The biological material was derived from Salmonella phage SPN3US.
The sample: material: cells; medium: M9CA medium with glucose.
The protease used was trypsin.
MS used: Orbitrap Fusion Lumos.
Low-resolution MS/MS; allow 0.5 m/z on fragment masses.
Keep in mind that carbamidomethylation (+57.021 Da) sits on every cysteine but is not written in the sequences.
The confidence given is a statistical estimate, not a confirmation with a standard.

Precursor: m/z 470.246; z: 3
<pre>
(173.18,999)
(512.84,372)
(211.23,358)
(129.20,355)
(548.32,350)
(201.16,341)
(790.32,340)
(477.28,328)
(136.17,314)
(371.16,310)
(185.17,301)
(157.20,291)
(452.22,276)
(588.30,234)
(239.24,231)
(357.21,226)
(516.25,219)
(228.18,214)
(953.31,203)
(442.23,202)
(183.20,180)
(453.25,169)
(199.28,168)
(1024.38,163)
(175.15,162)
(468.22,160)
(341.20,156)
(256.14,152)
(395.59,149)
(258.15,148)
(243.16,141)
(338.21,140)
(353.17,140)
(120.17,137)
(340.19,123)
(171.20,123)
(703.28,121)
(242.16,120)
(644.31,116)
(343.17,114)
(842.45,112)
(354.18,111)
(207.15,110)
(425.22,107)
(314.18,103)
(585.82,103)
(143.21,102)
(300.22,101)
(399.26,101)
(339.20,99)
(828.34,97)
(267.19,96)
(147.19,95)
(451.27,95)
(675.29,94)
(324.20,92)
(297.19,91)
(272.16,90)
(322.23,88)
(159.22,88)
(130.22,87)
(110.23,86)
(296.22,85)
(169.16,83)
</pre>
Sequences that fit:
- SLLAAYSDHIYR, very strong
Mods: none | Calculated mass: 1407.7147 Da | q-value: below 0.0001 | Neutral mass: 1407.716 Da
Assigned peaks:
ion	m/z
imm H	110.23
imm Y	136.17
a2	173.18
y1	175.15
b2	201.16
b3-H2O	296.22
b3	314.18
y2	338.21
y6++	395.59
y3	451.27
y7++	477.28
y8++	512.84
y9++	548.32
y4	588.30
y5	703.28
y6	790.32
y7	953.31
y8	1024.38